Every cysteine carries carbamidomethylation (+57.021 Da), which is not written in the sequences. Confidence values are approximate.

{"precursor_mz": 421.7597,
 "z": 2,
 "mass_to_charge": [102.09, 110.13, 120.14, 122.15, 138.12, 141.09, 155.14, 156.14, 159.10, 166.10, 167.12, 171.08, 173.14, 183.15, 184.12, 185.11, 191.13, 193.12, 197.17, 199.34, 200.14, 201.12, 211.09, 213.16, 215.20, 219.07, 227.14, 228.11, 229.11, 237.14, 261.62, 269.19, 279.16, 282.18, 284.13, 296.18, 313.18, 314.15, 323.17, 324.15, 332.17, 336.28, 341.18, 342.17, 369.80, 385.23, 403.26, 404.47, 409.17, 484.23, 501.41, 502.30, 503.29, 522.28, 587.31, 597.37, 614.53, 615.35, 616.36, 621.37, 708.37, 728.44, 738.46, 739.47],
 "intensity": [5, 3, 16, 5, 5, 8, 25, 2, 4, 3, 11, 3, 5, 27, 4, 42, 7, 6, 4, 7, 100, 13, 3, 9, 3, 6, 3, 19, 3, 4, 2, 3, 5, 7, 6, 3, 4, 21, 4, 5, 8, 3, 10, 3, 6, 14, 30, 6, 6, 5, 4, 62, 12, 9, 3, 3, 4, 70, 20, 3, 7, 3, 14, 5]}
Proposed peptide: NLLVAFR[+10.0083]
Chance of being right: 99%
PTMs: a heavy SILAC label on R7
Formula: C33[13C]6H65N7[15N]4O9
Calculated monoisotopic mass: 841.5049 Da
Explained intensity: 64%
Protein: MMS19 nucleotide excision repair protein homolog (MMS19, Q96T76)
Taxon: Homo sapiens
Precursor neutral mass: 841.505 Da
Order not shown by the fragments: none
Peak labels:
* 185.11 = y1
* 332.17 = y2
* 403.26 = y3
* 502.30 = y4
* 615.35 = y5
* 728.44 = y6
* 228.11 = b2
* 341.18 = b3
* 167.12 = y1-H2O
* 314.15 = y2-H2O
* 385.23 = y3-H2O
* 484.23 = y4-H2O
* 597.37 = y5-H2O
* 211.09 = b2-NH3
* 323.17 = b3-H2O
* 324.15 = b3-NH3
* 200.14 = a2
* 313.18 = a3
* 120.14 = imm(F)
* 503.29 = y4 13C
* 616.36 = y5 13C

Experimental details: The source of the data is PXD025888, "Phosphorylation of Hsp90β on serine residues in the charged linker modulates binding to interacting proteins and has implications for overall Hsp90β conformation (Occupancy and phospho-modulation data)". The sample derives from Homo sapiens. These spectra were measured on Orbitrap Fusion. Expect fragment mass errors of up to 0.5 m/z.